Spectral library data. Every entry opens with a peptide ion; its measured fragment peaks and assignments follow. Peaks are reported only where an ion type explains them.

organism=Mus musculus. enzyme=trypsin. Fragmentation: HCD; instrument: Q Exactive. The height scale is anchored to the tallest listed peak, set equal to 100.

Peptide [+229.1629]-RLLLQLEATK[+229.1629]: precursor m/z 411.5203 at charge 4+
101.071	12	immonium Q
102.055	31	immonium E
173.092	3	int(AT)
193.639	4	b1++
230.159	3	y2-H2O++
230.170	22	whole tag
239.165	4	y2++
306.722	14	b3++
363.264	25	b4++
376.275	57	y1
418.780	4	b5-NH3++
427.294	100	b5++
459.313	5	y2-H2O
477.322	33	y2
482.328	4	b2-NH3
483.836	17	b6++
530.349	12	y3-H2O
548.358	37	y3
595.411	8	b3-NH3
659.392	5	y4-H2O
697.524	3	a4
708.494	4	b4-NH3
725.522	9	b4
825.584	3	a5
853.580	14	b5
Match confidence: very high

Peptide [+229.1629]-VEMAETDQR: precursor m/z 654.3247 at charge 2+
101.071	4	immonium Q
102.055	4	immonium E
112.087	8	immonium R-NH3
157.108	4	y1-H2O
158.092	9	y1-NH3
175.118	28	y1
230.170	40	whole tag
285.166	5	y2-H2O
286.151	13	y2-NH3
301.243	11	a1
303.176	100	y2
329.238	14	b1
458.279	17	b2
589.320	12	b3
660.355	11	b4
789.398	12	b5
850.368	5	y7
890.442	4	b6
979.412	5	y8
1005.472	22	b7
Match confidence: very high

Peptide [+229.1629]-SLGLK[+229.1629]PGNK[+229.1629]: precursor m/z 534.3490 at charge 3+
230.170	100	whole tag
289.207	5	a1
317.201	18	b1
376.275	14	y1
402.290	4	a2
430.285	8	b2
479.327	24	b5++
487.307	12	b3
501.327	8	y5++
547.339	8	y3
572.396	5	a4
586.380	8	y7++
600.390	12	b4
642.924	6	y8++
644.391	72	y4
Match confidence: very high